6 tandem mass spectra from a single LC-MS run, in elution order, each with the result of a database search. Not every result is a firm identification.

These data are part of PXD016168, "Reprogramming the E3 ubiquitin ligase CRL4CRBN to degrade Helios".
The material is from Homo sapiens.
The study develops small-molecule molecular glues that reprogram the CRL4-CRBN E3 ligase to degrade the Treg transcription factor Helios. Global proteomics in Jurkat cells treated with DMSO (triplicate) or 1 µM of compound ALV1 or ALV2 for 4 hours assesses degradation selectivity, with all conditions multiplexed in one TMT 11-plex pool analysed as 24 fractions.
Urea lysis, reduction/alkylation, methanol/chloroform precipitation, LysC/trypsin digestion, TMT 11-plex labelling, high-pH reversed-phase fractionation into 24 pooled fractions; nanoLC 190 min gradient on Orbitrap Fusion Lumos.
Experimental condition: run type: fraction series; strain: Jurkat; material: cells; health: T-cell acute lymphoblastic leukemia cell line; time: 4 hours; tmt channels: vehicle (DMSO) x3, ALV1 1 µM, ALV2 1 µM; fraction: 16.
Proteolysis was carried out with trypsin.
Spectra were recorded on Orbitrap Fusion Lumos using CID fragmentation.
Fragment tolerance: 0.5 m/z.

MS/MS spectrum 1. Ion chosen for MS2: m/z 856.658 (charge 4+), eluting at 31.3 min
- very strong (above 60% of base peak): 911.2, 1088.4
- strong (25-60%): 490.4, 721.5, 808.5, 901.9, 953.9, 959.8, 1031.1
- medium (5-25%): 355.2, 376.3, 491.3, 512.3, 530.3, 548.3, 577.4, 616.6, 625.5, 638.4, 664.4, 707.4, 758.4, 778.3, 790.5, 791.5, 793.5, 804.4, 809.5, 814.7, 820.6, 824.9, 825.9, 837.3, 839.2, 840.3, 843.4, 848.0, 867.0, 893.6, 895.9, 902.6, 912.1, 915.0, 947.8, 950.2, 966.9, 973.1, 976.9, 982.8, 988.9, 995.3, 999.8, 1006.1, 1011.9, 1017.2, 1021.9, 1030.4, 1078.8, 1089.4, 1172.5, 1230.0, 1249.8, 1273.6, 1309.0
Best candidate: AGSSASSPPSASSSPHPSAAVPAADPADSASGSSNK[TMT6plex] 99%
Protein's organism: Homo sapiens
Observed mass: 3422.603 Da
Marked peaks:
376.3 y(1)
490.4 y(2)
491.3 y(2) M+1
530.3 b(7)-H2O
548.3 b(7)
577.4 y(3)
625.5 y(11)++
664.4 y(4)
721.5 y(5)
790.5 b(18)++ or y(6)-H2O
808.5 y(6)
809.5 y(6) M+1
911.2 b(21)++
959.8 b(22)++ or y(29)+++
995.3 b(23)++
1006.1 y(20)-H2O++
1030.4 b(24)++
1088.4 b(25)++
1172.5 b(27)++
1230.0 b(28)++
1249.8 y(11)

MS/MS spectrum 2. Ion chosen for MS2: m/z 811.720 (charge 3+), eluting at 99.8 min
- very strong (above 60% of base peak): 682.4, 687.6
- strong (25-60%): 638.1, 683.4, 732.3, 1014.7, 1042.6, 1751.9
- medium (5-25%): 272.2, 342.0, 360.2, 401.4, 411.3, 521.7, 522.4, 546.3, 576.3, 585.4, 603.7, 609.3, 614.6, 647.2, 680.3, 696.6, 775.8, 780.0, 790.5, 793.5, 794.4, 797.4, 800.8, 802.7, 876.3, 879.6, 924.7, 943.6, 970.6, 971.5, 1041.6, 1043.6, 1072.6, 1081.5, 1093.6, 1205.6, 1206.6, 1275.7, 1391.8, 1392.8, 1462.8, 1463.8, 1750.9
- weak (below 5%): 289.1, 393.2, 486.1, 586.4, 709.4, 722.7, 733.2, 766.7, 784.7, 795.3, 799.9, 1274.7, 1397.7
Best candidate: [TMT6plex]-YNSLDGYYSVAC[Carbamidomethyl]QPPSEPR picked at isotope +1 90%; else [TMT6plex]-YN[Deamidated]SLDGYYSVAC[Carbamidomethyl]QPPSEPR 5%
The 1 Da shift has two readings: isotope or deamidation.
Protein's organism: Homo sapiens
Observed mass: 2432.138 Da (M+1 peak)
Marked peaks for the leading candidate:
272.2 y(2)
342.0 y(6)++
393.2 b(1)
401.4 y(3)
486.1 y(8)++
576.3 b(3)-H2O
585.4 y(5)
586.4 y(5) M+1
614.6 y(11)++
638.1 b(9)-H2O++
647.2 b(9)++
682.4 y(6)
683.4 y(6) M+1
687.6 b(10)-H2O++
696.6 b(10)++
732.3 b(11)++
793.5 y(7)-NH3
794.4 y(7)-NH3 M+1
876.3 b(13)++
879.6 b(6)
924.7 b(14)++
970.6 y(8)
971.5 y(8) M+1
1041.6 y(9)
1042.6 b(7)
1043.6 b(7) M+1
1205.6 b(8)
1274.7 b(9)-H2O
1275.7 b(9)-NH3
1391.8 b(10)
1462.8 b(11)
1750.9 b(13)

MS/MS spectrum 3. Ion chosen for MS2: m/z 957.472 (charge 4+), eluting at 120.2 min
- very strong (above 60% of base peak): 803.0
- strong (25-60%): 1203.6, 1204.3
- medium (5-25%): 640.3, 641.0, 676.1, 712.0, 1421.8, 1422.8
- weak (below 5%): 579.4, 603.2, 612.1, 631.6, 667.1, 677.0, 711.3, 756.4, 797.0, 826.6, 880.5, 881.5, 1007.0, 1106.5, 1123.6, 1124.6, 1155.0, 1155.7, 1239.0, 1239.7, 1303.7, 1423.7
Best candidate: [TMT6plex]-GYEWDAGDVGAAPPGAAPAPGIFSSQPGHTPHPAASR picked at isotope +1 55%
Observed mass: 3825.859 Da (M+1 peak)
Marked peaks:
579.4 b(3)
612.1 b(9)++
676.1 b(11)++
826.6 y(26)+++
880.5 b(5)
881.5 b(5) M+1
1123.6 b(8)
1124.6 b(8) M+1
1155.0 y(24)++
1203.6 y(25)++
1239.0 y(26)++
1421.8 b(12)
1422.8 b(12) M+1

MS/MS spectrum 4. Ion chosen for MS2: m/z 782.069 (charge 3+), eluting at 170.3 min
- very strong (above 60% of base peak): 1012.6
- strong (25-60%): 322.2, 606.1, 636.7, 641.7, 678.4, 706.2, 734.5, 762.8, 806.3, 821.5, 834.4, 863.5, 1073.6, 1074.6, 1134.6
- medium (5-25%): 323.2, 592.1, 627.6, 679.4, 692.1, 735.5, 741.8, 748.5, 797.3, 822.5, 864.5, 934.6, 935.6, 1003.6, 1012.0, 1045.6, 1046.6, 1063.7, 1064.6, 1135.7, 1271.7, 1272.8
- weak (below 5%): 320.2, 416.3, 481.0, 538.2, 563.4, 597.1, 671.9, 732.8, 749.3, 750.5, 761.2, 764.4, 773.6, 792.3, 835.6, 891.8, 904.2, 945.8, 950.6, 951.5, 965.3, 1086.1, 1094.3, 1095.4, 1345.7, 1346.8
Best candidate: [TMT6plex]-WFN[Deamidated]GQPIHAELSPVTDFR 99%
Protein's organism: Homo sapiens
Observed mass: 2343.185 Da
Marked peaks:
322.2 y(2)
416.3 b(1)
563.4 b(2)
606.1 b(8)++
636.7 y(11)++
641.7 b(9)++
678.4 b(3)
679.4 b(3) M+1
706.2 b(10)++
734.5 y(6)
741.8 y(13)++
762.8 b(11)++
806.3 b(12)++
821.5 y(7)
822.5 y(7) M+1
863.5 b(5)
864.5 b(5) M+1
891.8 y(16)++
904.2 b(14)++
934.6 y(8)
935.6 y(8) M+1
965.3 y(17)++
1012.0 b(16)++
1063.7 y(9)
1064.6 y(9) M+1
1073.6 b(7)
1134.6 y(10)
1271.7 y(11)

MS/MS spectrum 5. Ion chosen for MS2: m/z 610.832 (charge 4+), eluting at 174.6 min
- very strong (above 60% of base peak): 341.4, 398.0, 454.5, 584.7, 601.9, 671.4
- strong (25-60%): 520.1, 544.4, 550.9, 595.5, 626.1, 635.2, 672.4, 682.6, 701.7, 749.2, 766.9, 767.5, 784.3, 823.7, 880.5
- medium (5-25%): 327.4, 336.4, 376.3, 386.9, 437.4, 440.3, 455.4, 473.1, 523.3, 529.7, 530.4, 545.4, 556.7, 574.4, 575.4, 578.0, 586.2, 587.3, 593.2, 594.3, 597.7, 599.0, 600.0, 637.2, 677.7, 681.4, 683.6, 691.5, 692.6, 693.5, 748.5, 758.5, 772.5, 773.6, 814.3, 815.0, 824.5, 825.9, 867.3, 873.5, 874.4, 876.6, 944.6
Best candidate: [TMT6plex]-NSLHLLMETLNATTPHYVR picked at isotope +1 98%
Protein's organism: Homo sapiens
Observed mass: 2439.299 Da (M+1 peak)
Marked peaks:
341.4 b(4)++
398.0 b(5)++
437.4 y(3) or y(7)++
454.5 b(6)++
520.1 b(7)++
544.4 b(3)
574.4 y(4)
584.7 b(8)++
637.2 y(11)++
671.4 y(5)
672.4 y(5) M+1
681.4 b(4)
682.6 b(10)-H2O++
691.5 b(10)++
701.7 y(12)++
748.5 b(11)++
766.9 y(13)++
772.5 y(6)
784.3 b(12)++
823.7 y(14)++
873.5 y(7)
874.4 y(7) M+1
944.6 y(8)

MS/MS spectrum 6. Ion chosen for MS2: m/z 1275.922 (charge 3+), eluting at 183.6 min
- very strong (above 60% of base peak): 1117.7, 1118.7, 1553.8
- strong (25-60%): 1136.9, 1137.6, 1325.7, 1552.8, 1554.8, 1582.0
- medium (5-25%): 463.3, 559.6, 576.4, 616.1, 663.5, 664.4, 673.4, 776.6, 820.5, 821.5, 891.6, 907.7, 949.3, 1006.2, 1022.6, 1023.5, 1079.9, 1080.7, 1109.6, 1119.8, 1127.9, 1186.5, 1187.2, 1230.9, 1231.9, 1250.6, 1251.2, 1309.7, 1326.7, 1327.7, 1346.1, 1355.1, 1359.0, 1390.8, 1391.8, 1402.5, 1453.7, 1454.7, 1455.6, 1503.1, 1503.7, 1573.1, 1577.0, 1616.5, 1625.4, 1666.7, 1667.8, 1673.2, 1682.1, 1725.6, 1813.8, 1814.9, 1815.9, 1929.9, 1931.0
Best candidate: [TMT6plex]-DDNVFSDSSEQVNFDSEDSSC[Carbamidomethyl]LPEDLSLSK[TMT6plex] picked at isotope +2 70%; else [TMT6plex]-DDNVFSDSSEQVN[Deamidated]FDSEDSSC[Carbamidomethyl]LPEDLSLSK[TMT6plex] picked at isotope +1 30%
The 1 Da shift has two readings: isotope or deamidation.
Protein's organism: Homo sapiens
Observed mass: 3824.744 Da (M+2 peak)
Marked peaks for the leading candidate:
463.3 y(2)
559.6 y(8)++
576.4 y(3)
616.1 y(9)++
663.5 y(4)
664.4 y(4) M+1
673.4 b(4)
776.6 y(5)
820.5 b(5)
821.5 b(5) M+1
891.6 y(6)
907.7 b(6) or b(14)++
1006.2 y(16)++
1022.6 b(7)
1023.5 b(7) M+1
1079.9 y(17)++
1109.6 b(8)
1117.7 y(8)
1118.7 y(8) M+1
1136.9 y(18)++
1186.5 y(19)++
1230.9 y(9)
1250.6 y(20)++
1325.7 b(10)
1326.7 b(10) M+1
1390.8 y(10)
1453.7 b(11)
1454.7 b(11) M+1
1503.1 y(25)++
1552.8 b(12)
1553.8 b(12) M+1
1666.7 b(13)
1813.8 b(14)